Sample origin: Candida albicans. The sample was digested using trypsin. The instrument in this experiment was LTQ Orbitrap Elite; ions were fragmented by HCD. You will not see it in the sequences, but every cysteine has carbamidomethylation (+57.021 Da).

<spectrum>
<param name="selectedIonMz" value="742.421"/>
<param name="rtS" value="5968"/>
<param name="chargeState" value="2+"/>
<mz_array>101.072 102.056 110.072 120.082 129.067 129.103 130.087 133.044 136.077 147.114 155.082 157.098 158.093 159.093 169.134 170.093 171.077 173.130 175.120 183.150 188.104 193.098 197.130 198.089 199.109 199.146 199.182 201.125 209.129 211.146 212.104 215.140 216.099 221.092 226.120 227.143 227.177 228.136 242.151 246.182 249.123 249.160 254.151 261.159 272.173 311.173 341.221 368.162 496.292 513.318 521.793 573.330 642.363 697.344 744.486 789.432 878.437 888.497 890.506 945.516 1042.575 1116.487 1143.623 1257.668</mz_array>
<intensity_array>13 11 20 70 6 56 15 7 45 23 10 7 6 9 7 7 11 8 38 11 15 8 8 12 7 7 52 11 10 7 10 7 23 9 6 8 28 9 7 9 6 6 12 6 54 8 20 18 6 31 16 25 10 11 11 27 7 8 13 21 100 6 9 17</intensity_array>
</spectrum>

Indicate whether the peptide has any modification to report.
No.

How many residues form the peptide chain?
Residue count: 13.

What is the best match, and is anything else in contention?
LINTPGVFEPLQR
P(correct): 0.99
Runners-up: -

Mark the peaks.
101.072 (imm. Q), 102.056 (imm. E), 120.082 (imm. F), 129.103 (internal GV-CO), 155.082 (internal PG), 157.098 (internal GV), 158.093 (y1-NH3), 175.120 (y1), 183.150 (internal PL-CO), 188.104 (internal NT-CO), 198.089 (internal NT-H2O), 199.109 (internal TP), 199.182 (a2), 211.146 (internal PL), 216.099 (internal NT), 227.177 (b2), 228.136 (internal IN), 242.151 (internal LQ), 254.151 (internal PGV), 341.221 (b3), 496.292 (y4-NH3), 513.318 (y4), 521.793 (y9 2+), 642.363 (y5), 789.432 (y6), 888.497 (y7), 945.516 (y8), 1042.575 (y9), 1143.623 (y10), 1257.668 (y11)

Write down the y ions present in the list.
y1, y4, y5, y6, y7, y8, y9, y10 and y11.

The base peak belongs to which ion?
For m/z 1042.575, the assignment is y9: the last 9 residues (PGVFEPLQR), charge 1+.

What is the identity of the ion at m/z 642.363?
The peak at m/z 642.363 belongs to y5, i.e. the last 5 residues (EPLQR), charge 1+.

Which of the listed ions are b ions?
b2 and b3.